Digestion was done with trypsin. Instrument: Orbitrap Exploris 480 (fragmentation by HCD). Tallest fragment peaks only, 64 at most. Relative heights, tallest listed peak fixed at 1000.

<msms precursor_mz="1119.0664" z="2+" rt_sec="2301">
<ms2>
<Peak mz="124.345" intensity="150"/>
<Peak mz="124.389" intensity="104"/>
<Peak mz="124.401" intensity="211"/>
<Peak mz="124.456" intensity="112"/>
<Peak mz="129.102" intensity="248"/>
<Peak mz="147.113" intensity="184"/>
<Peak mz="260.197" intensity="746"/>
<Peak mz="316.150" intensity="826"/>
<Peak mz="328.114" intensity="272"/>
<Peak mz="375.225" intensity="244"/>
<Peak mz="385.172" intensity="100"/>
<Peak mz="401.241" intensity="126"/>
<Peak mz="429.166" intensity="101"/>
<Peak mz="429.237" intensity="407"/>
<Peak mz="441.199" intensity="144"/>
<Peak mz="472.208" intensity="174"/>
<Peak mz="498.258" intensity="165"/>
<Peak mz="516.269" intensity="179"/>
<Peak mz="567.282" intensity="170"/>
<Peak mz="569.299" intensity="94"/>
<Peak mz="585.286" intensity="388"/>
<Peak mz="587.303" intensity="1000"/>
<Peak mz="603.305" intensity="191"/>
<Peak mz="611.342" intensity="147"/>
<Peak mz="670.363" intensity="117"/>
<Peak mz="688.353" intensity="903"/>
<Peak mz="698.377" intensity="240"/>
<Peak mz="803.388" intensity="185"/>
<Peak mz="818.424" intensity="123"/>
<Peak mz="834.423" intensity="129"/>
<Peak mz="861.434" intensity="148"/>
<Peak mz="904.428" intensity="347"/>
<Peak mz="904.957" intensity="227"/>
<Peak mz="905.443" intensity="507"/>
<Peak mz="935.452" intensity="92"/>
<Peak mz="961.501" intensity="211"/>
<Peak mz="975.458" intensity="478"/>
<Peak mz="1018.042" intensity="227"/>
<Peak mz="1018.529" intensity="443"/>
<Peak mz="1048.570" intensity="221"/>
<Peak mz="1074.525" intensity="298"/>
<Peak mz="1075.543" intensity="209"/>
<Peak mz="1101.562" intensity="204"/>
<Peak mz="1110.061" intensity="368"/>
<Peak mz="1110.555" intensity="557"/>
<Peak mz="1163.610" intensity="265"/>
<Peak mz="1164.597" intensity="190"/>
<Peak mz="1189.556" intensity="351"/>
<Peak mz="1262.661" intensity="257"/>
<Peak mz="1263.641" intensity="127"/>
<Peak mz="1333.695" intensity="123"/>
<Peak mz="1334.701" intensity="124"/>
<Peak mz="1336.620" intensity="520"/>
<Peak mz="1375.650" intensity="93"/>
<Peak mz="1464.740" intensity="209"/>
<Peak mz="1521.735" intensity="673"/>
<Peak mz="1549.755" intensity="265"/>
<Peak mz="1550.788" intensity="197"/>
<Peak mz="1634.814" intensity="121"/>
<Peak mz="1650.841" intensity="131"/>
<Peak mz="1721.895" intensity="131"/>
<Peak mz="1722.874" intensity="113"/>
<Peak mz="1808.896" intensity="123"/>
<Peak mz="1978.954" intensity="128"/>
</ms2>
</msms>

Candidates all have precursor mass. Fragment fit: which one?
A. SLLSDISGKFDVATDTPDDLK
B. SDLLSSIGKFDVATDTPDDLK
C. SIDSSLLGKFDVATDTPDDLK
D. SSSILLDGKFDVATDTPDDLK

B, which is SDLLSSIGKFDVATDTPDDLK. Matched b and y ions by option: 23 for A, 30 for B, 24 for C and 20 for D.

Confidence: very high
Fragment matches: 587.303 (y5), 688.353 (y6), 316.150 (b3), 260.197 (y2), 1521.735 (y14), 1110.555 (precursor-NH3++), 1336.620 (y12), 975.458 (y9), 429.237 (b4), 585.286 (b6-H2O), 1110.061 (precursor-H2O++), 1189.556 (y11), 904.428 (y8), 1074.525 (y10), 328.114 (PDD internal), 1163.610 (b11), 1549.755 (b15), 1262.661 (b12), 129.102 (y1-H2O), 375.225 (y3), 698.377 (b7-H2O), 1018.042 (y19++), 904.957 (y17++), 1048.570 (b10), 961.501 (y18++), 1464.740 (y13), 1075.543 (y20++), 603.305 (b6), 803.388 (y7), 147.113 (y1), 516.269 (b5), 498.258 (b5-H2O), 861.434 (y16++), 441.199 (PDDL internal), 1650.841 (b16), 401.241 (a4), 1334.701 (b13 M+1), 1333.695 (b13), 1808.896 (y17), 1634.814 (y15), 569.299 (y5-H2O)